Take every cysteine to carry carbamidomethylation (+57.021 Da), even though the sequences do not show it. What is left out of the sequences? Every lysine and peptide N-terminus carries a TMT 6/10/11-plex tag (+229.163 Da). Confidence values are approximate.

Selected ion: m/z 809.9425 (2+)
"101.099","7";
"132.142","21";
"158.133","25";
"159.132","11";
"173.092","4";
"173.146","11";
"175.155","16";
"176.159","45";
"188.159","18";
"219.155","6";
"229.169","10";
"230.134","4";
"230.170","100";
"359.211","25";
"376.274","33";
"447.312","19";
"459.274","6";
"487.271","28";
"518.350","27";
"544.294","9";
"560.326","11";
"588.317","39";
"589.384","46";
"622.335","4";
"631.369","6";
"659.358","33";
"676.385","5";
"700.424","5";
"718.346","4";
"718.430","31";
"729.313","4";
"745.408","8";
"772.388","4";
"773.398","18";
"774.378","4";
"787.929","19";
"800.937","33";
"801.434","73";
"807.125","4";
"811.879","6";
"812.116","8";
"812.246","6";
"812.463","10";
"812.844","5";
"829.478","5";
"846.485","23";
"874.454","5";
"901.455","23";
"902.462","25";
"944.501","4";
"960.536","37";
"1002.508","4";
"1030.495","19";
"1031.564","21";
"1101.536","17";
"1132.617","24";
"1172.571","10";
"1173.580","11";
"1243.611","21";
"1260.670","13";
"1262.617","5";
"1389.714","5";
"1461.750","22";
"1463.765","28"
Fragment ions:
376.274 y1 +K
447.312 y2 +A
518.350 y3 +A
589.384 y4 +A
718.430 y5 +E
846.485 y6 +Q
960.536 y7 +N
1031.564 y8 +A
1132.617 y9 +T
1260.670 y10 +Q
359.211 b1 +E
487.271 b2 +Q
588.317 b3 +T
659.358 b4 +A
773.398 b5 +N
901.455 b6 +Q
1030.495 b7 +E
1101.536 b8 +A
1172.571 b9 +A
1243.611 b10 +A
700.424 y5-H2O
459.274 a2
560.326 a3
1002.508 a7
800.937 precursor-H2O²⁺
801.434 precursor-NH3²⁺
173.092 TA internal
230.170 intact tag
902.462 b6 M+1
1173.580 b9 M+1
Plausible peptides:
* EQTANQEAAAK (0.99)
PTMs: only the fixed ones
Formula: C62[13C]8H117N17[15N]2O24
Theoretical neutral mass: 1617.8728 Da
Precursor mass error: -1.4 ppm
Share of listed intensity explained: 69%
Cleavages seen: 10 of 10
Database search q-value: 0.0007
Protein: Clathrin heavy chain (HaLaN_25107, A0A6A0A3P0)
Position in protein: 76-86
Observed mass: 1617.870 Da
Stretches of unproven order: none

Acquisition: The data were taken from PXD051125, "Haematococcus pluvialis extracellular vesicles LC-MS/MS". Sample details: organism: Haematococcus pluvialis; material: extracellular vesicles from culture medium; treatment: high light (350 µmol/m2/s) and sodium acetate (45 mM) stress; extract: exosome protein extraction kit, tryptic peptides; method: TMT labelling, HPLC fractionation, LC-MS/MS. Proteolysis was carried out with trypsin.